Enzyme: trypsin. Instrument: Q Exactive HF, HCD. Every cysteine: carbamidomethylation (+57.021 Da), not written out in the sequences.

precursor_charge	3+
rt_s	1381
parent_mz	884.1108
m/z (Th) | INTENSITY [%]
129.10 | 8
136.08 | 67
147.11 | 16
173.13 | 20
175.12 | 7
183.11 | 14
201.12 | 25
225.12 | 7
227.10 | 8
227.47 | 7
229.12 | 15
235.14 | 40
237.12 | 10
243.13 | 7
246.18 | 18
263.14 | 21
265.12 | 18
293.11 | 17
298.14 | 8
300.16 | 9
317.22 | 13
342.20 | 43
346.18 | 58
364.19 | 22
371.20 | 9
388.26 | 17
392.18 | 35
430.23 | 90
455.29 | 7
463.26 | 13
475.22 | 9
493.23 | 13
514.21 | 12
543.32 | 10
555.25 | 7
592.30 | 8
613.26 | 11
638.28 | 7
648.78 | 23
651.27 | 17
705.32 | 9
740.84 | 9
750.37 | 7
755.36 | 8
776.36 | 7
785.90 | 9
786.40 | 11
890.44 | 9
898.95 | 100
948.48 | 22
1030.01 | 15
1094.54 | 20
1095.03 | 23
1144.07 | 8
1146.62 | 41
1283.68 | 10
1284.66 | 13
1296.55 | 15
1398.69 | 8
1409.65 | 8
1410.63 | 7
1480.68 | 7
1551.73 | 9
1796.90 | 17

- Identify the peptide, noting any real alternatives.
  VTYVEYVPEATDHPNYEAAIAAVK (99%)

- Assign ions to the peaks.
  y17++ = 898.95, Imm-Y = 136.08, b3-H2O = 346.18, y11 = 1146.62, int(YV-CO) = 235.14, int(YVE) = 392.18, b2 = 201.12, y18++ = 948.48, b3 = 364.19, int(YV) = 263.14, a2 = 173.13, y20++ = 1094.54, int(TY) = 265.12, y2 = 246.18, int(PEATDH) = 651.27, y4 = 388.26, y17 = 1796.90, int(EY) = 293.11, y1 = 147.11, y19++ = 1030.01, int(VE) = 229.12, b2-H2O = 183.11, b4 = 463.26, int(TYVE) = 493.23, y3 = 317.22, int(PEATD) = 514.21, y15++ iso1 = 786.40, int(TY-CO) = 237.12, y12 = 1283.68, y15++ = 785.90, y17-NH3++ = 890.44, b5 = 592.30, b6 = 755.36, y13 = 1398.69, y1-H2O = 129.10, y21++ = 1144.07, int(PEA) = 298.14, int(PE) = 227.10, int(YVEY) = 555.25, y14++ = 750.37

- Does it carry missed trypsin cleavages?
  The peptide contains none.

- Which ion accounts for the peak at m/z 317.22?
  m/z 317.22 = y3; the last 3 residues (AVK), charge 1+.

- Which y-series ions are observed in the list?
  y1, y2, y3, y4, y11, y12, y13, y14, y15, y17, y18, y19, y20 and y21.